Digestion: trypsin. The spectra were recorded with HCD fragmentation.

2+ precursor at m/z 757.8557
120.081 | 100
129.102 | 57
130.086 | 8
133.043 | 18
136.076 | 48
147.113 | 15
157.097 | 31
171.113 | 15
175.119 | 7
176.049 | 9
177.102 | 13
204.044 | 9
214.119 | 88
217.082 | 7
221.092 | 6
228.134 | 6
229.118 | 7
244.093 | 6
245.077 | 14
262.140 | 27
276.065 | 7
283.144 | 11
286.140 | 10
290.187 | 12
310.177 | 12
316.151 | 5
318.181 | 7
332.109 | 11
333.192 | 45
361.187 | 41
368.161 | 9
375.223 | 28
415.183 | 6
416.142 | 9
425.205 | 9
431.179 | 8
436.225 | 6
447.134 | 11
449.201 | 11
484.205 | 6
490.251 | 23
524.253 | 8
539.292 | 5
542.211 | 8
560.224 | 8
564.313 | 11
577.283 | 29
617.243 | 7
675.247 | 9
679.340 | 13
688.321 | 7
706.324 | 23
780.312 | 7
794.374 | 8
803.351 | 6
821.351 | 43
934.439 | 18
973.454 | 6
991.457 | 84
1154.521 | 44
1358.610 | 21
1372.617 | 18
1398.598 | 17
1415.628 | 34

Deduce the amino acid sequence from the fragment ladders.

The precursor sits at m/z 757.8557 with charge 2+, so the neutral mass is 1513.697 Da.

y-ion series, C-terminus onward, starting at 19.018 (water plus a proton):
y1 147.113: +128.095 = K
y2 262.140: +115.027 = D
y3 375.223: +113.083 = L/I
y4 490.251: +115.028 = D
y5 577.283: +87.032 = S
y6 706.324: +129.041 = E
y7 821.351: +115.027 = D
y8 934.439: +113.088 = L/I
y9 991.457: +57.018 = G
y10 1154.521: +163.064 = Y
y12 1358.610: +204.089 = a gap consistent with F + G
From the last y ion to the whole peptide (MH+): 156.09 = a gap consistent with R, or G + V

b ions read from the N-terminal end; the starting point is a proton (1.007):
b 157.097: +156.090 = a gap consistent with R, or G + V
b 214.119: +57.022 = G
b 361.187: +147.068 = F
b 524.253: +163.066 = Y

These steps get as far as <156.090>GFYGLDESDLDK, leaving the gaps open. L is written for L/I.

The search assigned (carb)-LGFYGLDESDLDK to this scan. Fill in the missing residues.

156.090 Da is (carb)-L, whose residues add up to 156.090.
Whole peptide: calculated 1513.694 Da, measured 1513.697.

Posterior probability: 0.99
Peak annotations: 120.081: F immonium | 129.102: a1+ | 130.086: y1-NH3+ | 136.076: Y immonium | 147.113: y1+ | 157.097: b1+ | 171.113: internal-GL | 214.119: b2+ | 217.082: internal-ES | 221.092: internal-YG | 229.118: internal-LD | 245.077: internal-DE | 262.140: y2+ | 286.140: internal-GLD | 316.151: internal-SDL | 332.109: internal-DES | 333.192: a3+ | 361.187: b3+ | 368.161: internal-GFY | 375.223: y3+ | 415.183: internal-GLDE | 431.179: internal-SDLD | 447.134: internal-DESD | 449.201: internal-YGLD | 490.251: y4+ | 524.253: b4+ | 577.283: y5+ | 688.321: y6-H2O+ | 706.324: y6+ | 821.351: y7+ | 934.439: y8+ | 973.454: y9-H2O+ | 991.457: y9+ | 1154.521: y10+ | 1358.610: y12+